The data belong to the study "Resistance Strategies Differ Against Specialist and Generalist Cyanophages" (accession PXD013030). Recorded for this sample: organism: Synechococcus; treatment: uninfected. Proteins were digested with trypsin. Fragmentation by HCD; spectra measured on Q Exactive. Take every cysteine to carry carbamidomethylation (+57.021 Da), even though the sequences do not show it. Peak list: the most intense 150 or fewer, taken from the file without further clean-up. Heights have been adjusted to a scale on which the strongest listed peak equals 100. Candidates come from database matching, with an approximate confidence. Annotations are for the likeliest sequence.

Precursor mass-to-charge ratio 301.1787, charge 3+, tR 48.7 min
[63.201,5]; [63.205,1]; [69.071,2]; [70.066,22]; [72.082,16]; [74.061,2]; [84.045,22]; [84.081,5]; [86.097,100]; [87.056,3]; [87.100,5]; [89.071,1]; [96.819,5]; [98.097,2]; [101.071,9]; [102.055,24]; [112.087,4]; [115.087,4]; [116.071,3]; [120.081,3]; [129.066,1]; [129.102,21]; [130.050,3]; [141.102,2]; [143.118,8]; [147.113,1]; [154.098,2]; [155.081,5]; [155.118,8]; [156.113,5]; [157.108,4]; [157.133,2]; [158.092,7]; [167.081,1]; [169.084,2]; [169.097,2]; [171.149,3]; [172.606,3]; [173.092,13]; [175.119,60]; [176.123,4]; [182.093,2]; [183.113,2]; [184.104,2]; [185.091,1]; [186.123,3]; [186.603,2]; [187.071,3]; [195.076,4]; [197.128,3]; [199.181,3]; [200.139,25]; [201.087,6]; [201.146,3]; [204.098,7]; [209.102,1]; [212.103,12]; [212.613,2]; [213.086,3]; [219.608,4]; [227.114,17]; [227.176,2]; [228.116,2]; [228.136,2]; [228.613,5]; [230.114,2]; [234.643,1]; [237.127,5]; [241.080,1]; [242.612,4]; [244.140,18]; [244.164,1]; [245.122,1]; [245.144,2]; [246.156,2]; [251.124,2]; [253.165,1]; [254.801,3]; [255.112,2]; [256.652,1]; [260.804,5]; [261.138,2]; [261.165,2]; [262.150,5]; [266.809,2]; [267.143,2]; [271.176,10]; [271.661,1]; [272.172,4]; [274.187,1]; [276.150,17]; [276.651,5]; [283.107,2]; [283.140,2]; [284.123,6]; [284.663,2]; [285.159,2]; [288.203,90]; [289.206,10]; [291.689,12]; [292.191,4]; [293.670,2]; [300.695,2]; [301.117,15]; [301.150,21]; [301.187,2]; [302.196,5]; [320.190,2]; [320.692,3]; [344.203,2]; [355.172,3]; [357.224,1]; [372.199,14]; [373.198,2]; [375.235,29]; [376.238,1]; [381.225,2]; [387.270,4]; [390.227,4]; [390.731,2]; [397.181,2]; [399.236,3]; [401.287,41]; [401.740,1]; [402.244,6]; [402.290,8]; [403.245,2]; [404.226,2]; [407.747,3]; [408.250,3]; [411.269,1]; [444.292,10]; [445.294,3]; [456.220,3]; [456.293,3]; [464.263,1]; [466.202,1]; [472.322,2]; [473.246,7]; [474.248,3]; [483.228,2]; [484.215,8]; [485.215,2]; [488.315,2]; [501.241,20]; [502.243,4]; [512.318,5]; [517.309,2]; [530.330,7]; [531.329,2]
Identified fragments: 175.119 (y_1); 288.203 (y_2); 401.287 (y_3); 201.146 (y_3^2); 530.330 (y_4); 407.747 (y_6^2); 244.140 (b_2); 372.199 (b_3); 186.603 (b_3^2); 501.241 (b_4); 251.124 (b_4^2); 157.108 (y_1-H2O); 158.092 (y_1-NH3); 271.176 (y_2-NH3); 512.318 (y_4-H2O); 320.692 (y_5-H2O^2); 399.236 (y_6-NH3^2); 227.114 (b_2-NH3); 355.172 (b_3-NH3); 483.228 (b_4-H2O); 484.215 (b_4-NH3); 242.612 (b_4-NH3^2); 344.203 (a_3); 473.246 (a_4); 199.181 (internal-LL-CO); 227.176 (internal-LL); 84.045 (imm. E-H2O); 86.097 (imm. L/I); 101.071 (imm. Q); 102.055 (imm. E); 112.087 (imm. R-NH3); 87.100 (imm. L/I iso1); 176.123 (y_1 iso1); 228.116 (b_2-NH3 iso1); 245.144 (b_2 iso1); 289.206 (y_2 iso1); 373.198 (b_3 iso1); 402.290 (y_3 iso1); 408.250 (y_6^2 iso1); 474.248 (a_4 iso1); 485.215 (b_4-NH3 iso1); 502.243 (b_4 iso1); 531.329 (y_4 iso1)
Top hit: SRQELLR
Reliability: 0.99
Modifications: none
Formula: C37H68N14O12
Calculated mass: 900.5141 Da
Precursor mass error: +0.2 ppm
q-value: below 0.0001
Neutral mass: 900.514 Da